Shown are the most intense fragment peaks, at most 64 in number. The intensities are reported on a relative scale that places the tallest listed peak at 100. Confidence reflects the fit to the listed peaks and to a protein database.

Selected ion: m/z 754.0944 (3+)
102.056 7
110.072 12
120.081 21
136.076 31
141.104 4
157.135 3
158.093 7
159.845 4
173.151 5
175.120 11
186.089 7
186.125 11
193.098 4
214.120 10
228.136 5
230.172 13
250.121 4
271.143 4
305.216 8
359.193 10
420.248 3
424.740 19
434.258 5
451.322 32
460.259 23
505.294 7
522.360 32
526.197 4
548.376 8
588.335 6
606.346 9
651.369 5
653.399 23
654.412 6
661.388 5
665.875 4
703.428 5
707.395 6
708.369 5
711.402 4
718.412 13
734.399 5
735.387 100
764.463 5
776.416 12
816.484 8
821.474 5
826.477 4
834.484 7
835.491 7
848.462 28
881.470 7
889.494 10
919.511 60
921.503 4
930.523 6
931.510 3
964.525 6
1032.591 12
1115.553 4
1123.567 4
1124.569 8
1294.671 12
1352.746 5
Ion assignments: {"y1 +K[+304.2071]": 451.32, "y2 +A": 522.36, "y3 +M": 653.40, "b1 +[+304.2071]-E": 434.26, "b2 +A": 505.29, "b3 +T": 606.35, "b4 +E": 735.39, "b5 +I": 848.46, "b6 +A": 919.51, "b7 +I": 1032.59, "b3-H2O": 588.34, "a4": 707.40, "int NA-CO": 158.09, "int NA": 186.09, "int LN": 228.14, "imm. E": 102.06, "imm. Y": 136.08, "whole tag": 305.22}
Possible peptides:
1. [+304.2071]-EATEIAILNANYMAK[+304.2071], 0.99
Modified residues: a TMTpro tag on the N-terminus and a TMTpro tag on K15 | Theoretical neutral mass: 2259.2430 Da | Mass error: +8.1 ppm | Share of listed intensity explained: 53% | Bond coverage: 10 of 14 | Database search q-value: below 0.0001 | Taxon: Mus musculus | Measured neutral mass: 2259.261 Da
Probable co-eluting peptide: [+304.2071]-NLEGYVGFANLPNQVYR, charge 3, m/z 753.41; its peaks: y1 175.12, b3 661.39, b4 718.41, b5 881.47, y7 889.49

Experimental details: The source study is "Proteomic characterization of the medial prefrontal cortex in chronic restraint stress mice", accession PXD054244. Organism of origin: Mus musculus. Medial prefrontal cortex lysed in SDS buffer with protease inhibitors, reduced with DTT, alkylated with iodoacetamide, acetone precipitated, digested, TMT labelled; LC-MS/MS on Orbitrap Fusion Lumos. Recorded for this sample: material: medial prefrontal cortex. The digest was prepared with trypsin. MS used: Orbitrap Fusion Lumos.